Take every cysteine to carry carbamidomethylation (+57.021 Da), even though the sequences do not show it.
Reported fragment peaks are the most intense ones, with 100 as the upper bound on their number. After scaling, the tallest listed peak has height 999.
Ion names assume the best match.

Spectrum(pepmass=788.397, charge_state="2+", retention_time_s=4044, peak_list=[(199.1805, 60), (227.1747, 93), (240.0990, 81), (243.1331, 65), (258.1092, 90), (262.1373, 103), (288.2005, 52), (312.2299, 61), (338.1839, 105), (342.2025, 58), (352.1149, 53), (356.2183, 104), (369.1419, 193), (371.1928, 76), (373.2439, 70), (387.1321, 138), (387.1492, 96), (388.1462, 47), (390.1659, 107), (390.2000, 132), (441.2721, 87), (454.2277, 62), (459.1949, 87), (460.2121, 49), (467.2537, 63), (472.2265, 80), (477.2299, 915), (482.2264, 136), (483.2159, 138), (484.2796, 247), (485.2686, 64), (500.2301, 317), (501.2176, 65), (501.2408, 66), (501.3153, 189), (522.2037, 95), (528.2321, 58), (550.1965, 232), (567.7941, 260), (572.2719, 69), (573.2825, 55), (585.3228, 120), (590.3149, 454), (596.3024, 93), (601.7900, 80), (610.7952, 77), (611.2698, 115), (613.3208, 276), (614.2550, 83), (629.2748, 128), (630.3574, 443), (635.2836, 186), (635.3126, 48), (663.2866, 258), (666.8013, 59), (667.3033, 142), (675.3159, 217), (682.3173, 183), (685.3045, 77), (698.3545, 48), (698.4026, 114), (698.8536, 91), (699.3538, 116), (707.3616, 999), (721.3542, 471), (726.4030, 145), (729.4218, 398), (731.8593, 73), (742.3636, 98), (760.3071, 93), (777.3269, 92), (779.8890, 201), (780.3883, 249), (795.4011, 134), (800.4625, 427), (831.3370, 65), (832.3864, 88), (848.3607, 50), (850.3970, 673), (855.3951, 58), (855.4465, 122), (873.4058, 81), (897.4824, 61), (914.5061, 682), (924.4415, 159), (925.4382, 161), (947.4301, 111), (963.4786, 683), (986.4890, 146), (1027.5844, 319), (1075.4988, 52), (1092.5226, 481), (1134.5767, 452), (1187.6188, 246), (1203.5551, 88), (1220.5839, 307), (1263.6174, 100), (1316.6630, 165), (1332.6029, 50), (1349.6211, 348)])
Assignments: 477.23 y4, 963.48 y8, 850.40 y7, 1092.52 y9, 721.35 y6, 590.31 y5, 1349.62 y11, 1220.58 y10, 613.32 b5, 780.39 precursor-NH3^2+ M+1, 484.28 b4, 675.32 y11^2+, 779.89 precursor-NH3^2+, 369.14 int. EQE-H2O, 986.49 b8, 726.40 b6, 390.20 y3, 855.45 b7, 585.32 a5, 356.22 b3, 262.14 y2, 387.15 int. EQE, 227.17 b2, 1203.56 y10-NH3, 832.39 y7-H2O, 601.79 y10-H2O^2+, 610.80 y10^2+, 371.19 int. IEQ, 731.86 y12^2+, 467.25 b4-NH3, 199.18 a2, 666.80 y11-NH3^2+, 573.28 y5-NH3, 1075.50 y9-NH3, 1332.60 y11-NH3
Matches:
#1 LIEQELEMISQDK [high]
Mods: none
Chemical formula: C67H114N16O25S
Calculated mass: 1574.7862 Da
Intensity explained: 43%
Bonds covered: 11 of 12
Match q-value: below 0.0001

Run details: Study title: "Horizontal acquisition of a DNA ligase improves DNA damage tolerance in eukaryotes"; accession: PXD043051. The biological material was derived from Adineta vaga. The protease here was trypsin. Run on timsTOF Pro.